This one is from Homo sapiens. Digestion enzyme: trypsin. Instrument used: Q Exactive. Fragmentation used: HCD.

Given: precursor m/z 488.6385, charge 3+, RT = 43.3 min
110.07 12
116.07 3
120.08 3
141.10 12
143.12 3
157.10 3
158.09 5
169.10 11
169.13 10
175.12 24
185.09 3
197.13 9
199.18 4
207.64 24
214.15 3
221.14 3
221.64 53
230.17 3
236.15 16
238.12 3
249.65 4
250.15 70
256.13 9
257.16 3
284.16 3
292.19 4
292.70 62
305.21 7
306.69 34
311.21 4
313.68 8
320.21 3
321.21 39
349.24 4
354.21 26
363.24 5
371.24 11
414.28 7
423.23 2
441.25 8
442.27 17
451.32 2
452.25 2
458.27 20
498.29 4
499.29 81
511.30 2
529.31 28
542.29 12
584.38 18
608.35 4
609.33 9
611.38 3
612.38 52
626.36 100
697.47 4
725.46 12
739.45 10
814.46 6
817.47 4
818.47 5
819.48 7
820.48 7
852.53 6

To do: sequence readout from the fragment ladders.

Precursor record: m/z 488.6385 | charge 3+ | neutral mass 1462.894 Da.

Here is the y series, read from the C-terminus and starting from water plus a proton (19.018):
y1 175.12: +156.10 = R
y3 371.24: +196.12 = a gap consistent with P + V
y4 458.27: +87.03 = S
y5 529.31: +71.04 = A
y6 626.36: +97.05 = P
y7 739.45: +113.09 = L/I
y8 852.53: +113.08 = L/I
From the final y ion to the whole peptide (MH+): 611.37 = a stretch of undetermined residues

b ions, from the N-terminus, starting at a proton (1.007):
b1 442.27: +441.26 = H with the terminal +304.21
b2 499.29: +57.02 = G
b3 612.38: +113.09 = L/I
b4 725.46: +113.08 = L/I

So far the sequence reads [TMTpro]-HGLLLPAS[196.12 Da]R, with masses in place of the unread parts. L = Leu or Ile.

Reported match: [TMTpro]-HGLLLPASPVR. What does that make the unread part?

196.12 Da is PV, whose residues add up to 196.121.
The peptide's calculated mass is 1462.894 Da.

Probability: 99%
Identified fragments: 110.07 -> Imm-H, 141.10 -> internal-PA-CO, 157.10 -> internal-SP-CO, 158.09 -> y1-NH3+, 169.10 -> internal-PA, 169.13 -> internal-PV-CO, 175.12 -> y1+, 185.09 -> internal-SP, 197.13 -> internal-PV, 221.64 -> b1++, 238.12 -> internal-PAS-H2O, 250.15 -> b2++, 256.13 -> internal-PAS, 257.16 -> y2-NH3+, 284.16 -> internal-SPV, 305.21 -> whole tag, 306.69 -> b3++, 313.68 -> y6++, 354.21 -> y3-NH3+, 363.24 -> b4++, 371.24 -> y3+, 414.28 -> a1+, 441.25 -> y4-NH3+, 442.27 -> b1+, 452.25 -> internal-PASPV, 458.27 -> y4+, 499.29 -> b2+, 511.30 -> y5-H2O+, 529.31 -> y5+, 584.38 -> a3+, 608.35 -> y6-H2O+, 609.33 -> y6-NH3+, 612.38 -> b3+, 626.36 -> y6+, 697.47 -> a4+, 725.46 -> b4+, 739.45 -> y7+, 852.53 -> y8+